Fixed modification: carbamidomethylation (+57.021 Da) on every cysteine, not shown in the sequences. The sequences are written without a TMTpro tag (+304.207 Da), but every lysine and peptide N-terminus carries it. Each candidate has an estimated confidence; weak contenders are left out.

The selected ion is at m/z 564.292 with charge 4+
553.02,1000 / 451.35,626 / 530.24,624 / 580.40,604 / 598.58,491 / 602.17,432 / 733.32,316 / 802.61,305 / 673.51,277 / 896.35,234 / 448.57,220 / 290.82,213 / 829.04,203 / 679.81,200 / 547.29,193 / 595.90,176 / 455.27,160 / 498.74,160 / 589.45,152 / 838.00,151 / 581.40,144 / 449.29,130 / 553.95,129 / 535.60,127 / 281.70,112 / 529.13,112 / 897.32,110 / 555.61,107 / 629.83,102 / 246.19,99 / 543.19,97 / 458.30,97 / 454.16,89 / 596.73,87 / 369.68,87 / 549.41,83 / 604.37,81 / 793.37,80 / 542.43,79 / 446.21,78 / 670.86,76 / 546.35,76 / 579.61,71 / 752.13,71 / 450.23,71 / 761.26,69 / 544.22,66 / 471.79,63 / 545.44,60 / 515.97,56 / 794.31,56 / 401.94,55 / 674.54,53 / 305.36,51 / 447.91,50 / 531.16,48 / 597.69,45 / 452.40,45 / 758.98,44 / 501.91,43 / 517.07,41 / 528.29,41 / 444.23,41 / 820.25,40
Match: EVAEYYAQSGNSAEK
Confidence in the match: confident, 99%
Modified residues: only the fixed ones; Molecular formula: C86[13C]14H154N20[15N]4O34; Matched intensity: 53%; Backbone bonds with an ion: 10 of 14; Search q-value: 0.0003; From protein: Acyl-CoA dehydrogenase family member 11 (Acad11, Q80XL6); Protein's organism: Mus musculus; Observed mass: 2253.139 Da; Residues whose order the peaks leave open: E1-A3, A7-Q8, G10-N11
Fragment ions: 290.82 [y2++], 369.68 [y4++], 451.35 [y1], 452.40 [y1 iso1], 455.27 [y6++], 498.74 [y7++], 530.24 [b6++], 580.40 [y2], 581.40 [y2 iso1], 589.45 [y9-H2O++], 598.58 [y9++], 604.37 [b3], 629.83 [b8++], 673.51 [b9++], 679.81 [y10++], 733.32 [b4], 758.98 [b11++], 761.26 [y11++], 802.61 [b12++], 829.04 [b13-H2O++], 838.00 [b13++], 896.35 [b5], 897.32 [b5 iso1]

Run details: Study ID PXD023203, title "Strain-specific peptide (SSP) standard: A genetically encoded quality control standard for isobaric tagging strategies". Sample species: Mus musculus. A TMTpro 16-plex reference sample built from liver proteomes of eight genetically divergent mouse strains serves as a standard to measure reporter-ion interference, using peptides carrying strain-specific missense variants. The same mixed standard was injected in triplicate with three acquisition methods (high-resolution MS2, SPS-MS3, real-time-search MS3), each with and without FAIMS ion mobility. Recorded for this sample: material: liver; mixed channels: liver from 8 mouse strains (129S1/SvImJ, A/J, C57BL/6J, CAST/EiJ, NOD/ShiLtJ, NZO/HlLtJ, PWK/PhJ, WSB/EiJ). Cleavage enzyme: trypsin. Acquisition: CID on Orbitrap Eclipse. The fragment scans are low resolution (about ±0.5 m/z).